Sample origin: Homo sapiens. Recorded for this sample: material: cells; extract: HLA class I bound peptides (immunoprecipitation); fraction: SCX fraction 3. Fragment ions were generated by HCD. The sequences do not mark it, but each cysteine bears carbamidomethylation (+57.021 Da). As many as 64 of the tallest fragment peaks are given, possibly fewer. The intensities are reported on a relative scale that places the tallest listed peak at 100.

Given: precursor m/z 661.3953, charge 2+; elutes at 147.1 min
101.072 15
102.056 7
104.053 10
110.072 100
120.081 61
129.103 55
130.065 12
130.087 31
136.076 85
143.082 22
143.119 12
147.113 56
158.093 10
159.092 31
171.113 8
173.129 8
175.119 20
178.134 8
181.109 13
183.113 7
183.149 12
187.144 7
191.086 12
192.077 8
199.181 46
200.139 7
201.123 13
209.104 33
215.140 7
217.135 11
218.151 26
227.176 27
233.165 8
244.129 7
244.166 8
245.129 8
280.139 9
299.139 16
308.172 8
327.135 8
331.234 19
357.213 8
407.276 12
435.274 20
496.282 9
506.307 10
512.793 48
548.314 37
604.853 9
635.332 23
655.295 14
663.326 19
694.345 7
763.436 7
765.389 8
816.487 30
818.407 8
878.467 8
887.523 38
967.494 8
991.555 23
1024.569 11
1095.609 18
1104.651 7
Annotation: 147.113: y(1) +K, 218.151: y(2) +A, 331.234: y(3) +L, 816.487: y(8), 887.523: y(9) +A, 1024.569: y(10) +H, 512.793: y(10)^2+, 1095.609: y(11) +A, 548.314: y(11)^2+, 604.853: y(12)^2+ +I, 227.176: b(2) +LI, 435.274: b(4) +AH, 506.307: b(5) +A, 763.436: b(8) +GSL, 991.555: b(10) +LN(deam), 496.282: b(10)^2+, 1104.651: b(11) +L, 129.103: y(1)-H2O, 130.087: y(1)-NH3, 200.139: y(2)-H2O, 201.123: y(2)-NH3, 199.181: a(2), 407.276: a(4), 181.109: AH-CO internal, 209.104: AH internal, 280.139: AHA internal, 110.072: imm(H)
Likeliest peptide: LIAHAGSLLN(deam)LAK [99%]
Modified residues: deamidation on N10; Molecular formula: C60H104N16O17; Bonds covered: 9 of 12; From protein: Nucleolar protein 58 (NOP58, Q9Y2X3); Precursor neutral mass: 1320.776 Da; Stretches of unproven order: G6-L8, L9-N10